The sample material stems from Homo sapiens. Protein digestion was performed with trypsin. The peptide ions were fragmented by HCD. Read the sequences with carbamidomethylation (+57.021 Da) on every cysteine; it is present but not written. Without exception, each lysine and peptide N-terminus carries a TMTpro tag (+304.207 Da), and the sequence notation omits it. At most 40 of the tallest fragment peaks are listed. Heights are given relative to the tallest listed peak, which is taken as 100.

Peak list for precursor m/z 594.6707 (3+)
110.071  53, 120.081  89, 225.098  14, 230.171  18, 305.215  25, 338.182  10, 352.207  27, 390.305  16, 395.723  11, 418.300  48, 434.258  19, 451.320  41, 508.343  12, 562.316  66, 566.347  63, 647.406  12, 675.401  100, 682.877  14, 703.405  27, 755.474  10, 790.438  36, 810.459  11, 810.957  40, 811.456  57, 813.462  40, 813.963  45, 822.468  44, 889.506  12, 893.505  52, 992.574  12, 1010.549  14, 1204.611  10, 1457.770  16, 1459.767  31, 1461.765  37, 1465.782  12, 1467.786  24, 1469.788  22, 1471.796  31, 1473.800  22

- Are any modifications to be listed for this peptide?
  No reportable modification.

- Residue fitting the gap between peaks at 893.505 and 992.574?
  The two peaks differ by 99.069; this matches valine (V), residue mass 99.068.

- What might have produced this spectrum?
  1. EQLFAVSHDK (prob. 99%)

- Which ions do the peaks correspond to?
  675.401 [b3], 120.081 [imm. F], 562.316 [b2], 566.347 [y2], 110.071 [imm. H], 893.505 [b5], 822.468 [b4], 451.320 [y1], 790.438 [y4], 703.405 [y3], 352.207 [y3++], 305.215 [intact tag], 434.258 [b1], 225.098 [internal-SH], 647.406 [a3], 889.506 [y5], 992.574 [b6], 395.723 [y4++]